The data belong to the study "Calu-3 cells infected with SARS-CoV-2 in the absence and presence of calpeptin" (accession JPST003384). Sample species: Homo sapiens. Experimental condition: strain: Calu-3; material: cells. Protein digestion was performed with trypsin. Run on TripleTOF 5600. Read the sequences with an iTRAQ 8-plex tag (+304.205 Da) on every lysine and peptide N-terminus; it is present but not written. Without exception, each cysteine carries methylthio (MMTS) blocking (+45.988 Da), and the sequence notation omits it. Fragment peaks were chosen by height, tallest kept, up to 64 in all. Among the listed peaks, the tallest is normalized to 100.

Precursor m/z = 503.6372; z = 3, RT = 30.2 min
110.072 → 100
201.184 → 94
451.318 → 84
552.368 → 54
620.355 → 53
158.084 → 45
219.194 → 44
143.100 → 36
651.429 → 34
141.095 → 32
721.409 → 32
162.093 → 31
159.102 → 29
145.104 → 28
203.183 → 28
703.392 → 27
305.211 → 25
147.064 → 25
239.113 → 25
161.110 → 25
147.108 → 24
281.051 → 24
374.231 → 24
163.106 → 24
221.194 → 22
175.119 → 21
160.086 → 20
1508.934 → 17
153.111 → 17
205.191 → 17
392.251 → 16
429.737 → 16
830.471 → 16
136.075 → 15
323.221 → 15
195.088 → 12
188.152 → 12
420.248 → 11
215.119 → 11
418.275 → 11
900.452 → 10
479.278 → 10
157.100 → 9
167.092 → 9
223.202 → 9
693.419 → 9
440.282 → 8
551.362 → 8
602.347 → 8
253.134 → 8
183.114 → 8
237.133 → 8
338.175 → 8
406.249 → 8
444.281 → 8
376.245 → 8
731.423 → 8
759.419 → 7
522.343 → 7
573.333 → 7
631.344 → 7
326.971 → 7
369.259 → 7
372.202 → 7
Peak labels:
immonium H	110.072
b1	392.251
b5++	429.737
y1	451.318
b6++	479.278
y2	552.368
b3-H2O	602.347
b3	620.355
y3	651.429
b4-H2O	703.392
b4	721.409
Candidate: SLDTHVTK 0.99
Modified residues: only the fixed ones; Calculated monoisotopic mass: 1507.8820 Da; Error: +5.2 ppm; Bonds covered: 6 of 7; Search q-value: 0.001; Organism: Homo sapiens; Neutral mass: 1507.890 Da; Order not fixed by the main ion series: L2-D3